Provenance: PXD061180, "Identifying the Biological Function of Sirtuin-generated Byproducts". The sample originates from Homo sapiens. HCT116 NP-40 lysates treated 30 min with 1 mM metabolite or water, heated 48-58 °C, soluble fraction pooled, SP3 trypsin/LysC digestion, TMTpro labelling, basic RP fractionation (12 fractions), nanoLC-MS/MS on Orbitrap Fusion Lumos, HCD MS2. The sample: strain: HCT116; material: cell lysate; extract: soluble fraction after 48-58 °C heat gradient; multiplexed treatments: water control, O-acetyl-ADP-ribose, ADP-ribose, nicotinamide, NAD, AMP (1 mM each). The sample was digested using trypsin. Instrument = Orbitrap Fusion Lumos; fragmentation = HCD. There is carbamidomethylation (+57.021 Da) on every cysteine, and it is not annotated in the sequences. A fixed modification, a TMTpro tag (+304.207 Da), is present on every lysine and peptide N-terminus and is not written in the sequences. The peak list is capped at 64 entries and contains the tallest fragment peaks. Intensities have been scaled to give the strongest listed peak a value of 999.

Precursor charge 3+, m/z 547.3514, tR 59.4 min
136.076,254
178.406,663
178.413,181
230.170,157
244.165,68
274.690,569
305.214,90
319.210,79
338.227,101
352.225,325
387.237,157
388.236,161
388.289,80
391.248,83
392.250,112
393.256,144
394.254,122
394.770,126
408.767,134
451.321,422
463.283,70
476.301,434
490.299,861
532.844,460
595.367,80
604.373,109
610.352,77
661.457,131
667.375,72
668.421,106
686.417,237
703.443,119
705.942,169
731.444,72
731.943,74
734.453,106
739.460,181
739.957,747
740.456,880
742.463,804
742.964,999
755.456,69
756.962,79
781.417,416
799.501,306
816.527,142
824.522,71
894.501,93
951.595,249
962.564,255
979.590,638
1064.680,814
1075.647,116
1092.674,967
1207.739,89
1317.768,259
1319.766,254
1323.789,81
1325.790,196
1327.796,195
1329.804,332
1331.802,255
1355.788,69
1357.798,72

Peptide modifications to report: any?
No modification to report.

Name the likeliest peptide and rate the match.
LLERYIPK
Assignment confidence: probable, 95%

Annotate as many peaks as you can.
136.08 = imm(Y), 274.69 = y2(2+), 305.21 = cleaved tag, 408.77 = b4(2+), 451.32 = y1, 490.30 = b5(2+), 595.37 = b7(2+), 661.46 = y3, 799.50 = b4-NH3, 816.53 = b4, 824.52 = y4, 951.60 = a5, 962.56 = b5-NH3, 979.59 = b5, 1064.68 = a6, 1075.65 = b6-NH3, 1092.67 = b6

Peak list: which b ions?
b4, b5, b6 and b7.

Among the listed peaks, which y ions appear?
y1, y2, y3 and y4.

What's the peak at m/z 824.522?
That's y4 at m/z 824.522, in other words the last 4 residues (YIPK), charge 1+.